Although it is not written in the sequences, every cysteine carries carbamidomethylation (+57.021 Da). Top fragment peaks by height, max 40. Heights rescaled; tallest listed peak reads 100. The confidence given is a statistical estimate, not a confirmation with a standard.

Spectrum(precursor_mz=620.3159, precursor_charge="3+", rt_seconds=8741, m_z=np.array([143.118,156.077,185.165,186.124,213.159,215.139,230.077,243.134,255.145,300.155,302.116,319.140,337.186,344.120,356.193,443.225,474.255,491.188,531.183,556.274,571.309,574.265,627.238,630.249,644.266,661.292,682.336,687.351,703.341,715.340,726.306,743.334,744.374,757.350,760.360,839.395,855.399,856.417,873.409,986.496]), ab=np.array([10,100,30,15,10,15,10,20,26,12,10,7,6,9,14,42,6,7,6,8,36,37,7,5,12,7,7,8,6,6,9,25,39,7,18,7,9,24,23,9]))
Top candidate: VINDNFGIIEGLMSTVH (almost certain)
Mods: none
Calculated mass: 1857.9295 Da
Share of listed intensity explained: 76%
Bonds covered: 13 of 16
Observed mass: 1857.926 Da
Termini: one end was not made by the enzyme
Marked peaks:
m/z 156.077: y1
m/z 443.225: y4
m/z 744.374: y7
m/z 574.265: y5
m/z 185.165: a2
m/z 255.145: y2
m/z 743.334: b7-NH3
m/z 856.417: b8-NH3
m/z 873.409: y8
m/z 243.134: int(IE)
m/z 760.360: b7
m/z 215.139: int(IE-CO)
m/z 356.193: y3
m/z 300.155: int(IEG)
m/z 213.159: b2
m/z 230.077: int(ND)
m/z 986.496: y9
m/z 344.120: int(NDN)
m/z 855.399: y8-H2O
m/z 687.351: y6
m/z 556.274: b5
m/z 319.140: int(NFG)
m/z 491.188: int(NDNF)
m/z 703.341: b6

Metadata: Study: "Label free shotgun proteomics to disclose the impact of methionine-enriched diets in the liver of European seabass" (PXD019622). Sample origin: Dicentrarchus labrax. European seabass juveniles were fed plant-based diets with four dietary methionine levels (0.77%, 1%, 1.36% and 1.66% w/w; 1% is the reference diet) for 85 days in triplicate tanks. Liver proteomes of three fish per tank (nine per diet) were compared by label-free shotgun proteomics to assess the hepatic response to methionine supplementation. Sample details: material: liver; time: 85 days of feeding. Peptides were generated by digestion with trypsin. Acquired on Q Exactive.